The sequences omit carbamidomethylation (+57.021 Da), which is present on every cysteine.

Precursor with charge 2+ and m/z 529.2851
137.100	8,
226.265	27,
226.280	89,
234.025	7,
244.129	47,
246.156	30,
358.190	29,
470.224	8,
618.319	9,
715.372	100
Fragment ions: {"y6": 715.372, "b3": 244.129, "y2": 246.156, "y6++": 358.190, "y5": 618.319, "internal PEKD": 470.224}
Sequences that fit:
- SGVVPEKDAR	90%
Modified residues: none | Elemental formula: C44H76N14O16 | Calculated mass: 1056.5564 Da | Error: -0.7 ppm | Explained intensity: 63% | Backbone bonds with an ion: 4 of 9 | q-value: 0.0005 | Observed mass: 1056.556 Da | Order not shown by the fragments: S1-V3, E6-D8, A9-R10

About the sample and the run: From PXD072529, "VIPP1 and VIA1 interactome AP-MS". Organisms in this study: Synechocystis sp. PCC 6803 and Chlamydomonas reinhardtii. Recorded for this sample: extract: co-immunoprecipitation eluate, in-gel trypsin digest. Digestion enzyme: trypsin. Fragmentation by HCD.